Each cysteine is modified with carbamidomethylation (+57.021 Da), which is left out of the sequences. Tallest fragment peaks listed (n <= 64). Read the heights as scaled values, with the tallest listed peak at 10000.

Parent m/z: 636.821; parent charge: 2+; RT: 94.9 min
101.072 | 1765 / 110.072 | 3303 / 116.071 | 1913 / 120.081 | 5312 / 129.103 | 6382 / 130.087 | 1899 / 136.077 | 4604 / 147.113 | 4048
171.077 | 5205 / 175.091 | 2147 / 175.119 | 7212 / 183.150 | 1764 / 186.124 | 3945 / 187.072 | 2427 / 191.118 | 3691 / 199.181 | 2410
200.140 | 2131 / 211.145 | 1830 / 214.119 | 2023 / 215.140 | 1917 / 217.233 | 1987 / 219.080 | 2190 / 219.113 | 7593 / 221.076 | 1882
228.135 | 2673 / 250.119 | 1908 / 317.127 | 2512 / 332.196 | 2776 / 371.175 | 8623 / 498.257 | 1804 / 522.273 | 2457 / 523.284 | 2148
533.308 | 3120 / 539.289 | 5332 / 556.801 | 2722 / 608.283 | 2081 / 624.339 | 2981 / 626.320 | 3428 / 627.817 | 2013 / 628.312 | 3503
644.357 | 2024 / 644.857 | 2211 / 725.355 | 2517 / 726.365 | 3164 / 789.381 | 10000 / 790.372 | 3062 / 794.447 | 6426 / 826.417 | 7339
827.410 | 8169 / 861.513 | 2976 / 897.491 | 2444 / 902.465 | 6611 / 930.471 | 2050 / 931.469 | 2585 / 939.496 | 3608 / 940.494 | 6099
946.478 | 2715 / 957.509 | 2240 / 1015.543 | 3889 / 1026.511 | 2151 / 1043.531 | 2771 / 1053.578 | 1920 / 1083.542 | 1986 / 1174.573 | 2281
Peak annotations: y1+ +R 175.119; y3+ +WH 498.257; y4+ +Q 626.320; y5+ +Y 789.381; y6+ +L 902.465; y7+ +L 1015.543; y8++ +P 556.801; b3+ +CPL 371.175; parent-H2O++ 627.817; parent-NH3++ 628.312; immonium Q 101.072; immonium H 110.072; immonium Y 136.077
Proposed peptides: {"CPLLYQWHR": "almost certain, 99%"}
PTMs: only the fixed ones | Share of listed intensity explained: 27% | Backbone bonds with an ion: 7 of 8 | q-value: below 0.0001 | Residues the ladder does not order: W7-H8

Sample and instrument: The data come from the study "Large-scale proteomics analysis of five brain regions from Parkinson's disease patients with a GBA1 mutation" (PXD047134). The biological material was derived from Homo sapiens. Sample conditions: material: brain tissue; clinical group: idiopathic Parkinson's disease. The digestion used trypsin. Data were collected with HCD fragmentation on Q Exactive HF.